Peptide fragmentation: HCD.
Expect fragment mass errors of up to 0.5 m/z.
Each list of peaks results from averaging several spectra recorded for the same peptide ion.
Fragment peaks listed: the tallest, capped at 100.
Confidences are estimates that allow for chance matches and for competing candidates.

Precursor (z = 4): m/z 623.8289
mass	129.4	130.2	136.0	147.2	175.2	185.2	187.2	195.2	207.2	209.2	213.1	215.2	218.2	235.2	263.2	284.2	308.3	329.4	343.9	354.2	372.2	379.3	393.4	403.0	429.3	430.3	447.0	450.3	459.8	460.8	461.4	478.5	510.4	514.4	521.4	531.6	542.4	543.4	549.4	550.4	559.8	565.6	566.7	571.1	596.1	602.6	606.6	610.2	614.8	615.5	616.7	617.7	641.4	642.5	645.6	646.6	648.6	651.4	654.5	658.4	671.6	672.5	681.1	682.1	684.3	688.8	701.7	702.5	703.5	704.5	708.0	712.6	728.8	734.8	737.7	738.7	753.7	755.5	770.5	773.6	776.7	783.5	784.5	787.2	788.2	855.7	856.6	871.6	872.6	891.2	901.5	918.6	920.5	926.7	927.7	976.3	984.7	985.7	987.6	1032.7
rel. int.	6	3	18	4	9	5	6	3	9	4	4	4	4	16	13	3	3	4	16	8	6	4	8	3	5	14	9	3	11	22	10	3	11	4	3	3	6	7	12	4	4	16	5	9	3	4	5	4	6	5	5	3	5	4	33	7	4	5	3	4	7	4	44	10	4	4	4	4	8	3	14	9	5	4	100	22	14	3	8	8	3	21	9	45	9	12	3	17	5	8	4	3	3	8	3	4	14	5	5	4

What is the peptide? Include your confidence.
SFHGLVAAHVLAGNAEGAMQSLRR, probability 99%

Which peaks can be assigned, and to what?
175.2 = y1, 207.2 = a2, 235.2 = b2, 372.2 = b3, 429.3 = b4, 459.8 = y8²⁺, 460.8 = b9²⁺, 510.4 = b10²⁺, 542.4 = b5, 571.1 = y16³⁺, 645.6 = y12²⁺, 681.1 = y13²⁺, 708.0 = y21³⁺, 712.6 = b7, 737.7 = y14²⁺, 753.7 = y22³⁺, 783.5 = b8, 784.5 = b8+i, 787.2 = y15²⁺, 855.7 = y16²⁺, 891.2 = y17²⁺, 918.6 = y8, 920.5 = b9, 926.7 = y18²⁺

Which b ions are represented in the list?
b2, b3, b4, b5, b7, b8, b9 and b10.